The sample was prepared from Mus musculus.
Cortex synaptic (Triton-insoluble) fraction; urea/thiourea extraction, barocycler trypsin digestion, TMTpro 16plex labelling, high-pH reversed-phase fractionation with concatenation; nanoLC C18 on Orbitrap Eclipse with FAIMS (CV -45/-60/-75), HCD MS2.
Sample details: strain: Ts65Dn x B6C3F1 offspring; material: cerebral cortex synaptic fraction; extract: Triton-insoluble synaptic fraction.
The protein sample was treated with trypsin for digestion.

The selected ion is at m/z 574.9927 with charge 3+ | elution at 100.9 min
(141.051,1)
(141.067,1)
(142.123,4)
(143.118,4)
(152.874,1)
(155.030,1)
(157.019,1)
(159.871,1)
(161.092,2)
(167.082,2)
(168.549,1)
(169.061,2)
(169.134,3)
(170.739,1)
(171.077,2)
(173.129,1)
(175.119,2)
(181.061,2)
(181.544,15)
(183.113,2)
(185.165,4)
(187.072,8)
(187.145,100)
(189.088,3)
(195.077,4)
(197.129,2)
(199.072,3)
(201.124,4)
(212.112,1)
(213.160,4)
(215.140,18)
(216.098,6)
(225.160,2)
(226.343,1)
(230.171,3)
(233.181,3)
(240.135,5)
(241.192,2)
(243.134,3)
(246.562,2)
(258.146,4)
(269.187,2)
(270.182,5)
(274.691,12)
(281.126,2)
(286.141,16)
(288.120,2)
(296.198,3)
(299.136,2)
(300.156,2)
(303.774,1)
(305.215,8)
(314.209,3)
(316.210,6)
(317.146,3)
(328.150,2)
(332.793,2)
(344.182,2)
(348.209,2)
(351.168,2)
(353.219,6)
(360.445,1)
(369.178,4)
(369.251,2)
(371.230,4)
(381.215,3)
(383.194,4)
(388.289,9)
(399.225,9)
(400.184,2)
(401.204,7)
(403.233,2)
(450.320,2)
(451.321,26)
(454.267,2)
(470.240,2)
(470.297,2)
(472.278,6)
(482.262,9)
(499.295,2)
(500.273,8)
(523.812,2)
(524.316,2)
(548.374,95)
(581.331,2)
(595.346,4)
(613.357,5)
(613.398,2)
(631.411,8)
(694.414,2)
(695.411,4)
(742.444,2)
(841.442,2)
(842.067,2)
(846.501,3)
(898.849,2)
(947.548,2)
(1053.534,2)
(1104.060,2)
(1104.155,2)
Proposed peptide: TIEGVIVTSQM(ox)PK(tmtpro)
Assignment confidence: near certain
Elemental formula: C69[13C]7H132N16[15N]2O24S; Calculated monoisotopic mass: 1721.9558 Da; Backbone bonds with an ion: 8 of 12; Source protein: AP-3 complex subunit mu-2 (Ap3m2, Q8R2R9); Observed mass: 1721.956 Da
Peak labels: 161.092 [TS-CO internal] | 169.061 [EG-H2O internal] | 171.077 [TS-H2O internal] | 173.129 [VT-CO internal] | 183.113 [VT-H2O internal] | 185.165 [VI-CO internal] | 187.072 [EG internal] | 187.145 [a(2)] | 189.088 [TS internal] | 197.129 [b(2)-H2O] | 201.124 [VT internal] | 213.160 [VI internal] | 215.140 [b(2)] | 216.098 [SQ internal] | 243.134 [IE internal] | 270.182 [GVI internal] | 274.691 [y(2)++] | 286.141 [EGV internal] | 296.198 [IVT-H2O internal] | 299.136 [TSQ-H2O internal] | 300.156 [IEG internal] | 305.215 [intact tag] | 314.209 [IVT internal] | 316.210 [y(3)-CH4SO++] | 317.146 [TSQ internal] | 344.182 [b(3)] | 348.209 [y(3)++] | 369.251 [GVIV internal] | 383.194 [b(4)-H2O] | 399.225 [IEGV internal] | 401.204 [b(4)] | 451.321 [y(1)] | 472.278 [a(5)] | 482.262 [b(5)-H2O] | 500.273 [b(5)] | 548.374 [y(2)] | 595.346 [b(6)-H2O] | 613.357 [b(6)] | 631.411 [y(3)-CH4SO] | 694.414 [b(7)-H2O] | 695.411 [y(3)] | 846.501 [y(5)-CH4SO] | 947.548 [y(6)-CH4SO]